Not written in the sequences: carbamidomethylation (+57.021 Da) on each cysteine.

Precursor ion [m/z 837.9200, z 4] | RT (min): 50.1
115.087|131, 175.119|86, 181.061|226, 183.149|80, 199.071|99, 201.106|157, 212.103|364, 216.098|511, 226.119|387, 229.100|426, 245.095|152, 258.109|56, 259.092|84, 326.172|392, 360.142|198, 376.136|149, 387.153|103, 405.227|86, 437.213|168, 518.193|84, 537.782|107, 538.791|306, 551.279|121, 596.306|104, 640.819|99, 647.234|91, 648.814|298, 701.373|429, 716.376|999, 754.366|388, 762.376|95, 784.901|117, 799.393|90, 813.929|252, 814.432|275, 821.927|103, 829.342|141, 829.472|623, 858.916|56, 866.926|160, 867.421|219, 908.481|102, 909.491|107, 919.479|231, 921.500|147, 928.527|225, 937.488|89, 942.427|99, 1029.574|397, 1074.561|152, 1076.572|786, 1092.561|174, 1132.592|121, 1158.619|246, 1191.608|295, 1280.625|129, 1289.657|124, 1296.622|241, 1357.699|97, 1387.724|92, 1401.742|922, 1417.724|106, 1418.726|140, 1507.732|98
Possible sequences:
#1 SQPMMPVSRPM(ox)GPVPNPQPIDPASLEEFKR, 0.85
#2 something unlisted, 0.15
Mods: oxidation on M11 | Molecular formula: C146H234N40O44S3 | Cleavages seen: 10 of 29 | Stretches of unproven order: S1-Q2, P3-M5, P6-V7, S8-V14, P15-N16, P17-Q18, P19-I20, P22-A23, S24-K29
Fragment annotation:
115.087|131 "?", 175.119|86 "y1", 181.061|226 "?", 183.149|80 "?", 199.071|99 "b2-NH3", 201.106|157 "?", 212.103|364 "?", 216.098|511 "b2", 226.119|387 "?", 229.100|426 "?", 245.095|152 "?", 258.109|56 "?", 259.092|84 "?", 326.172|392 "internal PID", 360.142|198 "internal PMM", 376.136|149 "?", 387.153|103 "?", 405.227|86 "?", 437.213|168 "internal PNPQ", 518.193|84 "?", 537.782|107 "?", 538.791|306 "y9++", 551.279|121 "internal PQPID", 596.306|104 "y10++", 640.819|99 "?", 647.234|91 "?", 648.814|298 "?", 701.373|429 "y12++", 716.376|999 "?", 754.366|388 "?", 762.376|95 "?", 784.901|117 "?", 799.393|90 "?", 813.929|252 "y14++", 814.432|275 "y14++ isotope", 821.927|103 "?", 829.342|141 "?", 829.472|623 "?", 858.916|56 "?", 866.926|160 "?", 867.421|219 "?", 908.481|102 "y7", 909.491|107 "y7 isotope", 919.479|231 "y16++", 921.500|147 "?", 928.527|225 "?", 937.488|89 "?", 942.427|99 "?", 1029.574|397 "?", 1074.561|152 "?", 1076.572|786 "y9", 1092.561|174 "?", 1132.592|121 "?", 1158.619|246 "?", 1191.608|295 "y10", 1280.625|129 "?", 1289.657|124 "y23++", 1296.622|241 "?", 1357.699|97 "?", 1387.724|92 "y25++", 1401.742|922 "y12", 1417.724|106 "?", 1418.726|140 "?", 1507.732|98 "?"

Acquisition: The sample derives from Homo sapiens. The protease here was trypsin. The peptide ions were fragmented by HCD.